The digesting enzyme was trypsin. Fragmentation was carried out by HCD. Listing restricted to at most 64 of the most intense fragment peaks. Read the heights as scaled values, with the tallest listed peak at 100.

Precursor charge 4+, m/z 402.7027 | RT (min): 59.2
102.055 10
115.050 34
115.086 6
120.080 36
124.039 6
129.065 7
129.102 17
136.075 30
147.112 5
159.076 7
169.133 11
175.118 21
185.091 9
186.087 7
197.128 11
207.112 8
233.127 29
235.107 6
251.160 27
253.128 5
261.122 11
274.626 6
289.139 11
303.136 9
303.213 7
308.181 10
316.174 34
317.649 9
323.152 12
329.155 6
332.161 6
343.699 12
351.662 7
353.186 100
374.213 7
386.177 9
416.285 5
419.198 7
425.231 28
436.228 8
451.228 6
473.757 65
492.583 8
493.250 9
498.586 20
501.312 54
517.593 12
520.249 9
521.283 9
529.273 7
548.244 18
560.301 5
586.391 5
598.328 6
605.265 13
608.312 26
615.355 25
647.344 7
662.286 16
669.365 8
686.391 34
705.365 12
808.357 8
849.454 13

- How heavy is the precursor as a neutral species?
  With 1.00728 as the proton mass, (m/z − 1.00728) × 4 = 1606.782 Da.

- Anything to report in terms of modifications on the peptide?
  Yes - deamidation on N3.

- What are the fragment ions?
  175.118: y1+ | 303.213: y2+ | 501.312: y4+ | 251.160: y4++ | 615.355: y5+ | 308.181: y5++ | 686.391: y6+ | 343.699: y6++ | 849.454: y7+ | 425.231: y7++ | 473.757: y8++ | 316.174: y8+++ | 498.586: y12+++ | 517.593: y13+++ | 115.050: b2+ | 386.177: b4+ | 662.286: b6+ | 598.328: y5-NH3+ | 669.365: y6-NH3+ | 529.273: y9-H2O++ | 186.087: internal AN | 207.112: internal YA-CO | 233.127: internal PY-CO | 235.107: internal YA | 261.122: internal PY | 329.155: internal GN[Deamidated]R | 332.161: internal PYA | 419.198: internal N[Deamidated]RF | 548.244: internal N[Deamidated]RFE | 102.055: imm. E | 120.080: imm. F | 136.075: imm. Y

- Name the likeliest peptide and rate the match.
  * GGN[Deamidated]RFEPYANPTKR, 99%

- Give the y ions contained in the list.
  y1, y2, y4, y5, y6, y7, y8, y12 and y13.

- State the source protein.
  Heterogeneous nuclear ribonucleoprotein M (HNRNPM, P52272), residues 57 to 70.

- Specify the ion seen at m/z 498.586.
  mz=498.586; ion=y12+++; description=the last 12 residues (NRFEPYANPTKR), charge 3+